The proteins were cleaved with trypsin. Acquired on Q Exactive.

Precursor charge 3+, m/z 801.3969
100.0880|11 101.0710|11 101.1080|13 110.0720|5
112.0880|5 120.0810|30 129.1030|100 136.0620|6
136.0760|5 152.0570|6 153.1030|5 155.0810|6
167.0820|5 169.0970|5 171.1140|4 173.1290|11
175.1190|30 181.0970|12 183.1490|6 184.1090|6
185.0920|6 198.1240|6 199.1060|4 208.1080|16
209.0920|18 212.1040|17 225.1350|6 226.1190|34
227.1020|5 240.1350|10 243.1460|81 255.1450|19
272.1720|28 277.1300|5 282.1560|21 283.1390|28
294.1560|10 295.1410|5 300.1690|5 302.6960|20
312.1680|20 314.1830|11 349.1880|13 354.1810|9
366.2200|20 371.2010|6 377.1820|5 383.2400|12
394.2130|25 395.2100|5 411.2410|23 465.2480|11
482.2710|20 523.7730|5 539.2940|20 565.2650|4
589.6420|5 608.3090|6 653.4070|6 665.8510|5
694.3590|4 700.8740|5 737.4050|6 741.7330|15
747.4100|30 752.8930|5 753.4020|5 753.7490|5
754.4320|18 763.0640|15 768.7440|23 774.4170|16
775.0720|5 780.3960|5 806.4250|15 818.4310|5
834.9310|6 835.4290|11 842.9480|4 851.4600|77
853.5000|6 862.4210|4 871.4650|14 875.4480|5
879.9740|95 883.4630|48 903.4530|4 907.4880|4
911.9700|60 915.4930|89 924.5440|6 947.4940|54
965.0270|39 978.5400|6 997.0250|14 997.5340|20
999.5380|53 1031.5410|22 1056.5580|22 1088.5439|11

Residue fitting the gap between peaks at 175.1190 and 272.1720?
The interval measures 97.0530 and matches proline (P), residue mass 97.0528.

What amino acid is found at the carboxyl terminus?
R = arginine.

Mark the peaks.
175.12,y1 +R
272.17,y2 +P
818.43,y7
700.87,y14(2+)
806.43,y16(2+) +PN
834.93,y17(2+) +G
883.46,y18(2+) +P
911.97,y19(2+) +G
947.49,y20(2+) +A
997.03,y21(2+) +V
243.15,b2 +KN
255.15,y2-17
754.43,y7-64
853.50,y8-64
924.54,y9-64
851.46,y18-64(2+)
879.97,y19-64(2+)
903.45,y19-17(2+)
915.49,y20-64(2+)
965.03,y21-64(2+)
1031.54,y22-98(2+)
1088.54,y23-98(2+)
225.14,b2-18
226.12,b2-17
312.17,b3-98
411.24,b4-98
482.27,b5-98
539.29,b6-98
523.77,b12-98(2+)
694.36,b16-98(2+)
101.11,a1
768.74,precursor-98(3+)
212.10,GPG internal
283.14,PNA internal
101.07,immonium Q
112.09,immonium R-17
835.43,y17(2+) iso1
997.53,y21(2+) iso1

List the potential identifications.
{"KNS[+79.9663]VAGPGPNAAAQAAVTAAM[+15.9949]RPR": "99%"}

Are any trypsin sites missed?
1 missed, following K1.